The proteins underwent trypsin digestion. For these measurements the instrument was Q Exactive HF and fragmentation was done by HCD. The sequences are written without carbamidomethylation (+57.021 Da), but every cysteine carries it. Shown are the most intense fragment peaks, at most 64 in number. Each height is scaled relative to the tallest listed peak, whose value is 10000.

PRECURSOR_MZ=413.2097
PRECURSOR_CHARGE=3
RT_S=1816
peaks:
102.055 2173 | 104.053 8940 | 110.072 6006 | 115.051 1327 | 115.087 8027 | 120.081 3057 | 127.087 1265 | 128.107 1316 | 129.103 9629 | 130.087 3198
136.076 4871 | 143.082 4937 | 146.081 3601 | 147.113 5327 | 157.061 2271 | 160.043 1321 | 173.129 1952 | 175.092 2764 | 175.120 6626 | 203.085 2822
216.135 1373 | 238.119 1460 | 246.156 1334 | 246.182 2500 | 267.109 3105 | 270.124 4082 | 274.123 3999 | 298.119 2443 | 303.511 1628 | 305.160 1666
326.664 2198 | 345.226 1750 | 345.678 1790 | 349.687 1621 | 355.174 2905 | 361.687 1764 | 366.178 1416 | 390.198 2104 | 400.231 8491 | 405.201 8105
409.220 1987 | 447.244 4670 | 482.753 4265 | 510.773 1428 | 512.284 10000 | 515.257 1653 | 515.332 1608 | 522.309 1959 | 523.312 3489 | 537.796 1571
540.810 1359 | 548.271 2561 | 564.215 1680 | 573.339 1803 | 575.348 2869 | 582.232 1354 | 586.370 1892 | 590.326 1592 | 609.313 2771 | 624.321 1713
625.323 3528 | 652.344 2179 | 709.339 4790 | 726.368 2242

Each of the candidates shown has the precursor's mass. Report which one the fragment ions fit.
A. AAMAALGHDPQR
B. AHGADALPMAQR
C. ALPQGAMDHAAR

Option: A; peptide: AAMAALGHDPQR.

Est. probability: 0.99
Peak identities: 104.053 is Imm-M, 110.072 is Imm-H, 115.087 is a(2), 143.082 is b(2), 175.120 is y(1), 274.123 is b(3), 326.664 is y(5)++, 355.174 is y(6)++, 400.231 is y(3), 482.753 is y(9)++, 515.257 is y(4), 548.271 is y(10)++, 709.339 is y(6)